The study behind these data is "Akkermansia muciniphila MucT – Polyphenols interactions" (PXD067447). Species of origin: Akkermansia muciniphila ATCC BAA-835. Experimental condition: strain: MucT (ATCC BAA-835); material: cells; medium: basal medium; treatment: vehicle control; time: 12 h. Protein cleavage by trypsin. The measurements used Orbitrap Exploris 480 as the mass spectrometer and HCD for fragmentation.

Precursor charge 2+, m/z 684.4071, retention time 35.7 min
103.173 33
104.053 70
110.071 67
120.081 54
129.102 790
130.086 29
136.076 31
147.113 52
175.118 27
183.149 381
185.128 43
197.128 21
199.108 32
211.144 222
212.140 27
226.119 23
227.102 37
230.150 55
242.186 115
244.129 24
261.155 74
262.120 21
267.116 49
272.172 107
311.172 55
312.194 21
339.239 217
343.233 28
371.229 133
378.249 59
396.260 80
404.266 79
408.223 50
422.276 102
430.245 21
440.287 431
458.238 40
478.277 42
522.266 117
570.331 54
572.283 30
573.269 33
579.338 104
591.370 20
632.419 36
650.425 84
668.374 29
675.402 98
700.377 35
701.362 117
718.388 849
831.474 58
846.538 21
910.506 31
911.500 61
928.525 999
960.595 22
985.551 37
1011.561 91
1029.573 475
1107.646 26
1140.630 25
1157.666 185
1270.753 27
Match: PLKTPIPVNFNK [99%]
Calculated mass: 1366.7973 Da | Precursor mass error: +1.7 ppm | Bond coverage: 10 of 11 | Protein's organism: Akkermansia muciniphila | Precursor neutral mass: 1366.800 Da | Termini: one end was not made by the enzyme | Residues the ladder does not order: P7-V8
Fragment assignments:
- y1, 147.113
- y2, 261.155
- y3, 408.223
- y4, 522.266
- y6, 718.388
- y7, 831.474
- y8, 928.525
- y9, 1029.573
- y10, 1157.666
- y10++, 579.338
- y11, 1270.753
- b2, 211.144
- b3, 339.239
- b4, 440.287
- b6, 650.425
- b8, 846.538
- b9, 960.595
- b10, 1107.646
- y1-H2O, 129.102
- y1-NH3, 130.086
- y2-NH3, 244.129
- y6-NH3, 701.362
- y8-NH3, 911.500
- y9-H2O, 1011.561
- y10-NH3, 1140.630
- y10-H2O++, 570.331
- b4-H2O, 422.276
- a2, 183.149
- parent-H2O++, 675.402
- int(PV), 197.128
- int(TP), 199.108
- int(KT-H2O), 212.140
- int(KT), 230.150
- int(LK), 242.186
- int(NF), 262.120
- int(PVN), 311.172
- int(TPI), 312.194
- int(LKT), 343.233
- int(PVNF), 458.238
- int(PVNFN), 572.283
- int(PIPVNF), 668.374
- immonium F, 120.081